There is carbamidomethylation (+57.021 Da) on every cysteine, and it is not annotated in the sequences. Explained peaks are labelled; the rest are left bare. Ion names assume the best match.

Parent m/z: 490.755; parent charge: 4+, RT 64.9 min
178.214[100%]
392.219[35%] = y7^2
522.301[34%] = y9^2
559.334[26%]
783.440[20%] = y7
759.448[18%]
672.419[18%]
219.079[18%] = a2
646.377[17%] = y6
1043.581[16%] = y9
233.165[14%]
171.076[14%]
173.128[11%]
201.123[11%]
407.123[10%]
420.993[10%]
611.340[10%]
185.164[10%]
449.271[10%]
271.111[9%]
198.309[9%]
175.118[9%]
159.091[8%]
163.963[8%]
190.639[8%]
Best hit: DMK(gg)SNNIFLHEGLTVK
Confidence in the match: tentative, 60%
Neutral mass: 1958.991 Da

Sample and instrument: The analysed material came from Homo sapiens. The sample: strain: HEK293T; material: cells; genotype: mysterin RING finger mutant (H4014N) overexpression; extract: K-ε-GG ubiquitin remnant peptide enrichment. Protease for the digest: trypsin. The instrument in this experiment was Orbitrap Fusion Lumos; ions were fragmented by HCD.